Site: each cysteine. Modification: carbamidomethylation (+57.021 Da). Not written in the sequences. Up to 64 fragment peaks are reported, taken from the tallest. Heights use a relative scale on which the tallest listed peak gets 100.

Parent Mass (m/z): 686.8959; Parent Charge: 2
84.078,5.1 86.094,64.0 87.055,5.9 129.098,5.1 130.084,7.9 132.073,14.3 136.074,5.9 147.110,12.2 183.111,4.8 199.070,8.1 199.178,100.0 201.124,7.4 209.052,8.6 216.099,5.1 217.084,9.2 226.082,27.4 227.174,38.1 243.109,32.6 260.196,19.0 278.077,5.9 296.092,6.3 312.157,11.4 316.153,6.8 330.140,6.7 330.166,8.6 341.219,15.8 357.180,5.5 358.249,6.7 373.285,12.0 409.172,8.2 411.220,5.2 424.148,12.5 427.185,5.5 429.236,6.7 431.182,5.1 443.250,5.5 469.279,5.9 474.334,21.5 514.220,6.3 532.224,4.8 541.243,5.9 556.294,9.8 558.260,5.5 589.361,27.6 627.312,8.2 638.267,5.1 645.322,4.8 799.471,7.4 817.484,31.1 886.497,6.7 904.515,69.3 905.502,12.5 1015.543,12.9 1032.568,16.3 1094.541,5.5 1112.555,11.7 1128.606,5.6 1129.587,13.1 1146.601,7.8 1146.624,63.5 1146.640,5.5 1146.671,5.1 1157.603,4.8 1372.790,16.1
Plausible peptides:
- LINQSEVDTLIK: 99%
Mods: none | Chemical formula: C60H105N15O21 | Theoretical neutral mass: 1371.7609 Da | Error: +11.9 ppm | Intensity explained: 70% | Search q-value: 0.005 | Species: Schistosoma haematobium | Measured neutral mass: 1371.777 Da | Stretches of unproven order: E6-V7
Explained peaks: 84.078 is imm K-NH3, 86.094 is imm L/I, 87.055 is imm N, 130.084 is y1-NH3, 147.110 is y1, 199.070 is int SE-H2O, 199.178 is a2, 216.099 is int QS, 217.084 is int SE, 227.174 is b2, 243.109 is int NQ, 260.196 is y2, 312.157 is int DTL-H2O, 316.153 is int SEV, 330.140 is int NQS, 330.166 is int DTL, 341.219 is b3, 373.285 is y3, 429.236 is int VDTL, 431.182 is int SEVD, 443.250 is int DTLI, 469.279 is b4, 474.334 is y4, 556.294 is b5, 589.361 is y5, 799.471 is y7-H2O, 817.484 is y7, 886.497 is y8-H2O, 904.515 is y8, 1015.543 is y9-NH3, 1032.568 is y9, 1128.606 is y10-H2O, 1129.587 is y10-NH3, 1146.601 is y10, 1372.790 is prec

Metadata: Taxon: Schistosoma haematobium. Sample details: run type: fraction series; strain: Egyptian strain; extract: OFFGEL fraction, trypsin digest; fraction: 4. The proteins were cleaved with trypsin. Which instrument? TripleTOF 5600.